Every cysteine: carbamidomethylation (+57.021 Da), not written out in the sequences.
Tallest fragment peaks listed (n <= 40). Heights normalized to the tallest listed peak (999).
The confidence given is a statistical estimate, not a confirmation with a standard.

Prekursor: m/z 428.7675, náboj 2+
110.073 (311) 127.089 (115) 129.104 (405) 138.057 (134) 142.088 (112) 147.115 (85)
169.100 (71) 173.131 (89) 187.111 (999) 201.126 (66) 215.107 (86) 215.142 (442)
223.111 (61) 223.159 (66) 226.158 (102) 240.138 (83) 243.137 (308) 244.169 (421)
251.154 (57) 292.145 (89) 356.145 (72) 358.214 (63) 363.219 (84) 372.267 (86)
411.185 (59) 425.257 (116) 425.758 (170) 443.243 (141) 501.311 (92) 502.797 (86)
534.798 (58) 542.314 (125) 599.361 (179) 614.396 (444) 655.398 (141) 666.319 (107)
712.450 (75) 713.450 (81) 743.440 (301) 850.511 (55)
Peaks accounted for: y1 = 147.115, y2 = 244.169, y3 = 372.267, y4 = 501.311, y5 = 614.396, y6 = 743.440, b2 = 243.137, y1-H2O = 129.104, y2-H2O = 226.158, y6-H2O(2+) = 363.219, a2 = 215.142
Plausible peptides:
#1 IEIEKPK: 0.99
Chemical formula: C39H69N9O12
Monoisotopic mass: 855.5066 Da
Precursor error: +16.2 ppm
Backbone bonds with an ion: 6 of 6
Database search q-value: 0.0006
Protein match: DNA-directed RNA polymerase subunit alpha (rpoA, A0A1D2KUK9)
Residues: 2-8
Organism: Brochothrix thermosphacta
Measured neutral mass: 855.520 Da

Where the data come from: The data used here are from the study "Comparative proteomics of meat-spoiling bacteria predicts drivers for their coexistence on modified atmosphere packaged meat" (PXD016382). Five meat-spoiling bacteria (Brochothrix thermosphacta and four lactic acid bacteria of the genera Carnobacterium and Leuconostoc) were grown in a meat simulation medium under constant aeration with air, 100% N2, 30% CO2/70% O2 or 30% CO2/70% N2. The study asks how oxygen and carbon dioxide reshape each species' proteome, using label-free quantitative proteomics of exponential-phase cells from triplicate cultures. Experimental condition: material: bacterial cells; medium: meat simulation medium; time: exponential growth phase. Proteolytic enzyme: trypsin. Tandem mass spectra were obtained on Q Exactive HF-X by means of HCD fragmentation.